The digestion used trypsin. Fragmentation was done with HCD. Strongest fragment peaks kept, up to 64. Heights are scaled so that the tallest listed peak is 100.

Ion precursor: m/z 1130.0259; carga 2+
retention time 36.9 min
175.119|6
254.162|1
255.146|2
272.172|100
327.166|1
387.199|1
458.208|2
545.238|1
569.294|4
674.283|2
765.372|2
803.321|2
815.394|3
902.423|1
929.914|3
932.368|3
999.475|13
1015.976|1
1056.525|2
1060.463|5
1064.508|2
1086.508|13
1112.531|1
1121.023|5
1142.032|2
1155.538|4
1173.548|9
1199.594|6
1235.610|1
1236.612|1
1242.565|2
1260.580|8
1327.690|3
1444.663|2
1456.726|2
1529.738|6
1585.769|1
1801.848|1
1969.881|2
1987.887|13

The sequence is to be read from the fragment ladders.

The uncharged mass of the precursor at m/z 1130.0259 (2+) is 2258.037 Da.

With water plus a proton (19.018) as the starting point, the y ladder from the C-terminus reads:
y1 175.119: +156.101 = R
y2 272.172: +97.053 = P
y3 387.199: +115.027 = D
y ion 815.394: +428.195 = an unread stretch
y ion 902.423: +87.029 = S
y ion 999.475: +97.052 = P
y ion 1086.508: +87.033 = S
y ion 1199.594: +113.086 = L/I
y ion 1327.690: +128.096 = K
y ion 1456.726: +129.036 = E
y ion 1585.769: +129.043 = E
y ion 1801.848: +216.079 = a mass that would fit D + T, or E + S
The whole peptide (MH+) lies 457.20 above the last y ion, matching an unread stretch

For the b series, read from the N-terminus and start from a proton (1.007):
b ion 458.208: +457.201 = an unread stretch
b ion 545.238: +87.030 = S
b ion 674.283: +129.045 = E
b ion 803.321: +129.038 = E
b ion 932.368: +129.047 = E
b ion 1060.463: +128.095 = K
b ion 1173.548: +113.085 = L/I
b ion 1260.580: +87.032 = S
b ion 1444.663: +184.083 = a mass that would fit P + S
b ion 1987.887: +543.224 = an unread stretch
Subtracting water and the last b ion from MH+: 253.15 = a mass that would fit P + R

Partial sequence: [gap 457.201]SEEEKLSPS[gap 428.195]DPR. L = Leu or Ile.

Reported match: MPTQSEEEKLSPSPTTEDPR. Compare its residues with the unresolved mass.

MPTQ weighs 457.200, for the gap of 457.201.
PTTE weighs 428.191, for the gap of 428.195.
The whole peptide comes to 2258.037 Da, against 2258.037 measured.

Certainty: 99%
Fragment annotation: {"272.172": "y2", "1987.887": "b18", "1086.508": "y10", "999.475": "y9", "1173.548": "b10", "1260.580": "b11", "1199.594": "y11", "175.119": "y1", "1121.023": "prec-18^2", "1060.463": "b9", "1155.538": "b10-18", "932.368": "b8", "1327.690": "y12", "815.394": "y7", "803.321": "b7", "255.146": "y2-17", "1456.726": "y13", "1064.508": "y19^2", "1242.565": "b11-18", "458.208": "b4", "1444.663": "b13", "674.283": "b6", "1969.881": "b18-18", "1801.848": "y16", "327.166": "internal PTQ", "1015.976": "y18^2", "254.162": "y2-18", "1585.769": "y14", "545.238": "b5", "387.199": "y3", "902.423": "y8"}